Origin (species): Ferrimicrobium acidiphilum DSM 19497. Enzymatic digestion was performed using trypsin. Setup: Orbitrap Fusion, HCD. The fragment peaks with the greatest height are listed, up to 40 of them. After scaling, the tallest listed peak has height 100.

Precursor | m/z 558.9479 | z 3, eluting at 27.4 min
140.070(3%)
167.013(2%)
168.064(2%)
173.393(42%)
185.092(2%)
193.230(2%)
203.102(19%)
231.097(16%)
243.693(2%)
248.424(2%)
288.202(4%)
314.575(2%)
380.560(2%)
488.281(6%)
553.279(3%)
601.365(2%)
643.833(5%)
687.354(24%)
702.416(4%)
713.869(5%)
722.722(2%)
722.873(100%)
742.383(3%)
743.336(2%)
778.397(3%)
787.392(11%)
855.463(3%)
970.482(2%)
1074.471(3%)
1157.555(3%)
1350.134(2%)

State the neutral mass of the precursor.
By the relation M = (m/z − 1.00728) × 3, M is 1673.822 Da.

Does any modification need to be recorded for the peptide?
Negative.

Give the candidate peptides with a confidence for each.
TEASSREPDTLAELR
Probability correct: 99%

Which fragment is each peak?
203.102	a2
231.097	b2
288.202	y2
488.281	y4
601.365	y5
643.833	y11++
687.354	y12++
702.416	y6
713.869	y13-H2O++
722.873	y13++
743.336	b7-H2O
787.392	y14++
1074.471	b10

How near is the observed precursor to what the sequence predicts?
The m/z should be 558.9480 in theory, so the error is -0.1 ppm.

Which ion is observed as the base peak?
Identity of m/z 722.873: y13++ - the last 13 residues (ASSREPDTLAELR), charge 2+.